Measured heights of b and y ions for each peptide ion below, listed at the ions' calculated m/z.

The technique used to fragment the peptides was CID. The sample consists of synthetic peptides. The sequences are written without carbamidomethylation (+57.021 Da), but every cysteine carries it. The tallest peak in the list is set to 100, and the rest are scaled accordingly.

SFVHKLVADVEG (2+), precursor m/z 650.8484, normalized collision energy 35
205.082 <4> "y(2)",
235.108 <8> "b(2)",
304.150 <12> "y(3)",
356.711 <2> "b(6) 2+",
406.245 <2> "b(7) 2+",
415.735 <2> "y(8) 2+",
419.177 <3> "y(4)",
441.763 <6> "b(8) 2+",
471.235 <16> "b(4)",
484.264 <13> "y(9) 2+",
490.214 <29> "y(5)",
499.277 <29> "b(9) 2+",
533.798 <19> "y(10) 2+",
548.811 <82> "b(10) 2+",
589.283 <5> "y(6)",
599.330 <28> "b(5)",
607.332 <9> "y(11) 2+",
613.332 <100> "b(11) 2+",
702.367 <2> "y(7)",
712.414 <12> "b(6)",
811.482 <48> "b(7)",
830.462 <17> "y(8)",
882.520 <31> "b(8)",
967.521 <13> "y(9)",
997.547 <20> "b(9)",
1066.589 <2> "y(10)",
1096.615 <22> "b(10)"

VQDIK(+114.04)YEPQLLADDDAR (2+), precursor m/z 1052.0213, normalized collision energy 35
343.161 <10> "b(3)",
361.183 <6> "y(3)",
456.245 <7> "b(4)",
476.210 <9> "y(4)",
591.237 <13> "y(5)",
662.274 <34> "y(6)",
698.383 <14> "b(5)",
775.358 <25> "y(7)",
861.446 <15> "b(6)",
871.933 <2> "b(14) 2+",
880.944 <20> "y(14) 2+",
888.442 <12> "y(8)",
938.458 <14> "y(15) 2+",
990.489 <37> "b(7)",
1016.501 <3> "y(9)",
1087.542 <1> "b(8)",
1113.553 <100> "y(10)",
1215.600 <5> "b(9)",
1242.596 <33> "y(11)",
1328.684 <6> "b(10)",
1405.659 <35> "y(12)",
1441.769 <7> "b(11)",
1512.806 <3> "b(12)",
1627.833 <2> "b(13)",
1647.797 <6> "y(13)"

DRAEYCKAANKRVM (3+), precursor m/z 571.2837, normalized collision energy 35
272.135 <2> "b(2)",
324.187 <2> "y(5) 2+",
359.705 <2> "y(6) 2+",
395.224 <12> "y(7) 2+",
405.228 <4> "y(3)",
459.271 <5> "y(8) 2+",
462.206 <1> "b(7) 2+",
472.215 <9> "b(4)",
497.724 <8> "b(8) 2+",
533.323 <100> "y(4)",
539.286 <5> "y(9) 2+",
590.264 <2> "b(10) 2+",
620.818 <8> "y(10) 2+",
635.278 <9> "b(5)",
647.366 <15> "y(5)",
654.312 <2> "b(11) 2+",
685.339 <2> "y(11) 2+",
718.403 <29> "y(6)",
720.858 <7> "y(12) 2+",
732.362 <2> "b(12) 2+",
781.896 <2> "b(13) 2+",
789.440 <26> "y(7)",
795.309 <15> "b(6)",
917.535 <3> "y(8)",
923.404 <8> "b(7)"

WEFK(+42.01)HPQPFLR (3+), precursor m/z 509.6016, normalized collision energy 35
288.203 <2> "y(2)",
316.129 <7> "b(2)",
379.221 <25> "y(6) 2+",
447.751 <5> "y(7) 2+",
463.198 <1> "b(3)",
498.240 <100> "b(7) 2+",
532.324 <26> "y(4)",
606.338 <62> "y(9) 2+",
633.303 <1> "b(4)",
670.859 <21> "y(10) 2+",
757.436 <4> "y(6)",
770.362 <7> "b(5)",
894.494 <1> "y(7)"

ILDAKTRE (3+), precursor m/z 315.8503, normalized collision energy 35
227.175 <11> "b(2)",
267.156 <1> "y(4) 2+",
271.171 <1> "b(5) 2+",
302.674 <90> "y(5) 2+",
304.162 <2> "y(2)",
342.202 <31> "b(3)",
360.188 <51> "y(6) 2+",
405.209 <4> "y(3)",
416.730 <100> "y(7) 2+"

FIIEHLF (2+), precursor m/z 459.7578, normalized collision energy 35
166.086 <13> "y(1)",
261.160 <31> "b(2)",
279.170 <3> "y(2)",
329.682 <3> "y(5) 2+",
374.244 <4> "b(3)",
377.218 <11> "b(6) 2+",
386.224 <5> "y(6) 2+",
416.229 <10> "y(3)",
545.272 <10> "y(4)",
640.345 <6> "b(5)",
658.356 <100> "y(5)",
753.429 <15> "b(6)",
771.440 <4> "y(6)"

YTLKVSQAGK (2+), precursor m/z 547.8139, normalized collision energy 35
204.134 <6> "y(2)",
265.118 <13> "b(2)",
275.171 <9> "y(3)",
359.216 <11> "y(7) 2+",
378.202 <2> "b(3)",
403.230 <5> "y(4)",
410.732 <1> "b(7) 2+",
415.758 <37> "y(8) 2+",
466.282 <46> "y(9) 2+",
474.761 <3> "b(9) 2+",
490.262 <66> "y(5)",
506.297 <9> "b(4)",
589.330 <100> "y(6)",
605.366 <21> "b(5)",
692.398 <6> "b(6)",
717.425 <62> "y(7)",
820.456 <7> "b(7)",
830.509 <53> "y(8)",
891.493 <9> "b(8)",
931.557 <7> "y(9)",
948.515 <12> "b(9)"

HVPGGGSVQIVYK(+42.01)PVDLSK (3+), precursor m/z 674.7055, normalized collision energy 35
231.632 <1> "y(4) 2+",
234.145 <5> "y(2)",
237.135 <3> "b(2)",
296.646 <3> "b(7) 2+",
329.692 <2> "y(6) 2+",
334.187 <3> "b(3)",
346.180 <5> "b(8) 2+",
347.229 <7> "y(3)",
391.209 <1> "b(4)",
410.209 <12> "b(9) 2+",
414.745 <19> "y(7) 2+",
462.256 <16> "y(4)",
466.751 <72> "b(10) 2+",
496.277 <41> "y(8) 2+",
505.252 <4> "b(6)",
516.285 <92> "b(11) 2+",
545.811 <39> "y(9) 2+",
561.324 <7> "y(5)",
592.284 <12> "b(7)",
597.817 <48> "b(12) 2+",
602.353 <20> "y(10) 2+",
658.377 <97> "y(6)",
666.382 <20> "y(11) 2+",
682.870 <22> "b(13) 2+",
691.352 <7> "b(8)",
715.916 <3> "y(12) 2+",
731.396 <4> "b(14) 2+",
780.930 <20> "b(15) 2+",
787.943 <2> "y(14) 2+",
816.454 <5> "y(15) 2+",
819.411 <27> "b(9)",
828.483 <45> "y(7)",
838.444 <10> "b(16) 2+",
844.965 <2> "y(16) 2+",
893.491 <25> "y(17) 2+",
894.986 <45> "b(17) 2+",
932.495 <33> "b(10)",
938.502 <21> "b(18) 2+",
943.025 <2> "y(18) 2+",
991.546 <100> "y(8)",
1031.563 <23> "b(11)",
1090.614 <32> "y(9)",
1194.627 <2> "b(12)",
1203.698 <6> "y(10)",
1364.732 <4> "b(13)"

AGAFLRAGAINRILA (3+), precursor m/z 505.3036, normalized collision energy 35
200.103 <11> "b(3)",
203.139 <13> "y(2)",
293.687 <3> "y(5) 2+",
308.682 <3> "b(6) 2+",
316.223 <3> "y(3)",
344.200 <3> "b(7) 2+",
347.171 <11> "b(4)",
350.229 <17> "y(6) 2+",
372.711 <10> "b(8) 2+",
385.748 <6> "y(7) 2+",
408.230 <30> "b(9) 2+",
414.259 <3> "y(8) 2+",
449.777 <3> "y(9) 2+",
460.255 <24> "b(5)",
464.772 <29> "b(10) 2+",
472.324 <9> "y(4)",
521.793 <3> "b(11) 2+",
527.828 <31> "y(10) 2+",
584.370 <70> "y(11) 2+",
586.367 <56> "y(5)",
599.844 <26> "b(12) 2+",
616.357 <9> "b(6)",
656.386 <93> "b(13) 2+",
657.904 <96> "y(12) 2+",
687.394 <4> "b(7)",
693.422 <100> "y(13) 2+",
699.451 <20> "y(6)",
712.928 <60> "b(14) 2+",
721.933 <54> "y(14) 2+",
744.415 <6> "b(8)",
770.488 <4> "y(7)",
815.452 <19> "b(9)",
827.510 <1> "y(8)",
898.547 <3> "y(9)"

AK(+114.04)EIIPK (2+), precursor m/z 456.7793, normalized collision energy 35
147.113 <4> "y(1)",
244.166 <98> "y(2)",
314.182 <24> "b(2)",
357.250 <38> "y(3)",
421.261 <12> "y(6) 2+",
443.225 <9> "b(3)",
470.334 <9> "y(4)",
556.309 <17> "b(4)",
599.376 <44> "y(5)",
669.393 <100> "b(5)",
766.446 <7> "b(6)"